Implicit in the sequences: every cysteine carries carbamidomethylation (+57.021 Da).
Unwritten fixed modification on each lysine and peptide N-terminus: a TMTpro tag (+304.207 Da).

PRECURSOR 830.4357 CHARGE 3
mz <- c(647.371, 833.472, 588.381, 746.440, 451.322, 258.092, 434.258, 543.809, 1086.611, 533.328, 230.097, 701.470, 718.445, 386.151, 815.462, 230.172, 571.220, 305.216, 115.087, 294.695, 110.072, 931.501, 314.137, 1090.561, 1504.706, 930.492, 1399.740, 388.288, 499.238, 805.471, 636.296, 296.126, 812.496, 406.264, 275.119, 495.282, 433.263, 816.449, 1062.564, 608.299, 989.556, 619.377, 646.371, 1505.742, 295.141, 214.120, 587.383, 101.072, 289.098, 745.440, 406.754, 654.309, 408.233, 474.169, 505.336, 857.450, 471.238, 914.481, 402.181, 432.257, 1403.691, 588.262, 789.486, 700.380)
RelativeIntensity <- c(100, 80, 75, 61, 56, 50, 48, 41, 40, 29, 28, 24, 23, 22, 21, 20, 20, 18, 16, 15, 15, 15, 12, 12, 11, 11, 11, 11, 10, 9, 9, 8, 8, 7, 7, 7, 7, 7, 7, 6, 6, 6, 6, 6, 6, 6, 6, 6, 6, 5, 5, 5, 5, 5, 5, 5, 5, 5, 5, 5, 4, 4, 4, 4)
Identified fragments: imm(Q) (101.072) | imm(H) (110.072) | internal VN (214.120) | internal PC-CO (230.097) | internal PC (258.092) | internal CQ (289.098) | y2^2 (294.695) | internal PTD-H2O (296.126) | intact tag (305.216) | internal PTD (314.137) | internal PCQ (386.151) | internal CQL (402.181) | a1 (406.264) | y4-NH3^2 (406.754) | b1 (434.258) | y1 (451.322) | internal CPTD (474.169) | y5^2 (495.282) | internal PCQL (499.238) | a2 (505.336) | b2 (533.328) | y6^2 (543.809) | internal PCPTD (571.220) | y2 (588.381) | a3 (619.377) | internal PCQLH (636.296) | b3 (647.371) | y9^2 (700.380) | y3 (701.470) | a4 (718.445) | b4 (746.440) | y4-NH3 (812.496) | b5-H2O (815.462) | b5-NH3 (816.449) | b5 (833.472) | y5 (989.556) | a7 (1062.564) | y6 (1086.611) | b7 (1090.561) | y9 (1399.740) | b10 (1403.691)
Shortlist:
  EVNVSPCPTDPCQLHK (99%)
Elemental formula: C94[13C]14H175N25[15N]4O33S2; Calculated monoisotopic mass: 2488.2700 Da; Matched intensity: 84%; Protein: NPC intracellular cholesterol transporter 2 (Npc2, Q9Z0J0); Protein's organism: Mus musculus; Observed mass: 2488.285 Da

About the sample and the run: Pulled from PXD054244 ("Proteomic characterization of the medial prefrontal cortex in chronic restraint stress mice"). The sample under study is from Mus musculus. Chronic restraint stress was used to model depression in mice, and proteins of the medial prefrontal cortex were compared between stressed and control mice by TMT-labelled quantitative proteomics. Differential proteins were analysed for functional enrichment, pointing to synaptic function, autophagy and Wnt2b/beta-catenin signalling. Experimental condition: material: medial prefrontal cortex. Digestion enzyme: trypsin. What were the spectra measured on? Orbitrap Fusion Lumos.